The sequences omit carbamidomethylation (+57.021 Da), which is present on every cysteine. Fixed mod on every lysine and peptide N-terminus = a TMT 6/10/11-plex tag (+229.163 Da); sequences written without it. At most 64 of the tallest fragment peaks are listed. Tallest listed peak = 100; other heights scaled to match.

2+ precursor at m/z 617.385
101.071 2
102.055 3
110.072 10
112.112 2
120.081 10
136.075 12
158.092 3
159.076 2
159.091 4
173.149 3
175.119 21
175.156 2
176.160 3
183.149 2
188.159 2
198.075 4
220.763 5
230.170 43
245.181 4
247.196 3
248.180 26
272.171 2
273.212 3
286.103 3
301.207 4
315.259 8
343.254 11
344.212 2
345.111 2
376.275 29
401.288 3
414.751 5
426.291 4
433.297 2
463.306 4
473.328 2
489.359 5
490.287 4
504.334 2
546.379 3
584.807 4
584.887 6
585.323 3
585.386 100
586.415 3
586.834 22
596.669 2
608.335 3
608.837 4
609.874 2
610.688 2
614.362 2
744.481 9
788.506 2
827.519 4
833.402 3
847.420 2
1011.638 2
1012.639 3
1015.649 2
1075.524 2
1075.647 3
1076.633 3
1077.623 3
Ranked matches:
1. LM(+15.99)PTGIK, 90%
PTMs: oxidation on M2; Elemental formula: C50[13C]8H102N10[15N]2O14S; Theoretical neutral mass: 1232.7568 Da; Bond coverage: 5 of 6; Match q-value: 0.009; Precursor neutral mass: 1232.755 Da
Interpreted peaks:
mz,ion
230.170,cleaved tag
315.259,a1
343.254,b1
376.275,y1
426.291,b2-64
489.359,y2
490.287,b2
546.379,y3
585.386,prec-64(2+)
744.481,y5
827.519,y6-64

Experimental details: The sample was obtained from Oceanidesulfovibrio marinus. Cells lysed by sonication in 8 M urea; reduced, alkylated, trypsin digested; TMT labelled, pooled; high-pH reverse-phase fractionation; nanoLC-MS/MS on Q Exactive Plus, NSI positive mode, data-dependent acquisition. Digestion: trypsin. The measurements used Q Exactive Plus as the mass spectrometer and HCD for fragmentation.